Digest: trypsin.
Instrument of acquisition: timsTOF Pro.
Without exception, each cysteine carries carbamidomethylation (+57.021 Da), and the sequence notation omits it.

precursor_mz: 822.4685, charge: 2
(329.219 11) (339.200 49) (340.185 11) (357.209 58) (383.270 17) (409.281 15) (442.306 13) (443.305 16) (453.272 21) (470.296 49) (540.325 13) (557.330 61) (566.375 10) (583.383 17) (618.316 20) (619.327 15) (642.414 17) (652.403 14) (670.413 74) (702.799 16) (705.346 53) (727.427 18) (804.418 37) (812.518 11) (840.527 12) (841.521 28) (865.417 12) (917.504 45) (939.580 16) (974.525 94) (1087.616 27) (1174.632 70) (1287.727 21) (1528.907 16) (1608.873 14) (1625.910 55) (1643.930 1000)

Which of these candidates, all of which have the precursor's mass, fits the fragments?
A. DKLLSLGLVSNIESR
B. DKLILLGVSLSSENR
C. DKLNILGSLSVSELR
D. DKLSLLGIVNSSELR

A
Ion types: b and y; matched: 16 for A, 8 for B, 3 for C and 14 for D.

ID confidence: 0.99
Annotation:
329.219 a3
339.200 b3-H2O
340.185 b3-NH3
357.209 b3
453.272 b4-NH3
470.296 b4
557.330 b5
618.316 y5
642.414 a6
652.403 b6-H2O
670.413 b6
705.346 y6
727.427 b7
804.418 y7
812.518 a8
840.527 b8
917.504 y8
939.580 b9
974.525 y9
1087.616 y10
1174.632 y11
1287.727 y12
1528.907 y14
1643.930 precursor